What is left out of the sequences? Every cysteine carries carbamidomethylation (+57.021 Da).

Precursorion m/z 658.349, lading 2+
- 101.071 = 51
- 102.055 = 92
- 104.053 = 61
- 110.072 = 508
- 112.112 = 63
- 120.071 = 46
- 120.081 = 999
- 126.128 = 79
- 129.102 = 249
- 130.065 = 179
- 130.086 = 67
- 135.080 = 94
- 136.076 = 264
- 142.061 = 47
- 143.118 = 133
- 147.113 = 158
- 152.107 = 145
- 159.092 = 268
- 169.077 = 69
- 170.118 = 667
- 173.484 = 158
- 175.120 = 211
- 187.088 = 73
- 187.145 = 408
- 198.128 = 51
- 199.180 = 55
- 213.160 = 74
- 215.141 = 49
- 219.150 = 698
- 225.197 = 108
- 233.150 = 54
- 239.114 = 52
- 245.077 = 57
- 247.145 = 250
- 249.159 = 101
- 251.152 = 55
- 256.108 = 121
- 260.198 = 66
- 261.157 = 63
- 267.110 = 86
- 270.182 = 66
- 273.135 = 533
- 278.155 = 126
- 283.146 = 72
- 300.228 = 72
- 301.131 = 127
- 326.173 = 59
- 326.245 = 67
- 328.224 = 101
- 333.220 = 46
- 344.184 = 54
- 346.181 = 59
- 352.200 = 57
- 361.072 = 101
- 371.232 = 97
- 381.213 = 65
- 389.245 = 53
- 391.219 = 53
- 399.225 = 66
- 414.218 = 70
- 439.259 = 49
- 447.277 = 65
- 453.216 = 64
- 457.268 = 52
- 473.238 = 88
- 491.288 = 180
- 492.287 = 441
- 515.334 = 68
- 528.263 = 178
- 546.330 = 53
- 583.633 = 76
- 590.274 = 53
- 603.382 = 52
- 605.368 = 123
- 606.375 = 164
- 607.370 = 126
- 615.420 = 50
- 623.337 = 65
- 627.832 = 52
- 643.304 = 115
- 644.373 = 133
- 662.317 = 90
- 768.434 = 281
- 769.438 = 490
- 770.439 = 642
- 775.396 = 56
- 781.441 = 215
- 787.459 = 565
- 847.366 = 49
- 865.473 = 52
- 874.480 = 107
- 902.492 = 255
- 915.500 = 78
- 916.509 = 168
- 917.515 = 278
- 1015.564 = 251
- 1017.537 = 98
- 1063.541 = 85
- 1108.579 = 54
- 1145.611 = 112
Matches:
1. NWLDPSK[hydroxyisobutyryl]EIK, probability 90%
Formula: C60H94N14O19
Matched intensity: 29%
Cleavages seen: 7 of 9
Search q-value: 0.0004
From protein: Band 4.1-like protein 1 (Epb41l1, Q9Z2H5)
Protein positions: 150-159
Taxon: Mus musculus
Measured neutral mass: 1314.683 Da
Residues the ladder does not order: N1-W2, P5-S6
Peaks accounted for: 147.113 (y1), 260.198 (y2), 389.245 (y3), 603.382 (y4), 787.459 (y6), 902.492 (y7), 1015.564 (y8), 301.131 (b2), 414.218 (b3), 129.102 (y1-H2O), 130.086 (y1-NH3), 371.232 (y3-H2O), 769.438 (y6-H2O), 770.439 (y6-NH3), 273.135 (a2), 326.173 (int. LDP), 381.213 (int. PSK[hydroxyisobutyryl]-H2O), 399.225 (int. PSK[hydroxyisobutyryl]), 439.259 (int. K[hydroxyisobutyryl]EI-H2O), 457.268 (int. K[hydroxyisobutyryl]EI), 102.055 (Imm-E), 159.092 (Imm-W)

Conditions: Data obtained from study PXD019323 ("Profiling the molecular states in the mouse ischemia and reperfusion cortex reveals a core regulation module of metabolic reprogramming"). The sample derives from Mus musculus. Digest: trypsin. MS/MS on Q Exactive Plus, fragmentation by HCD.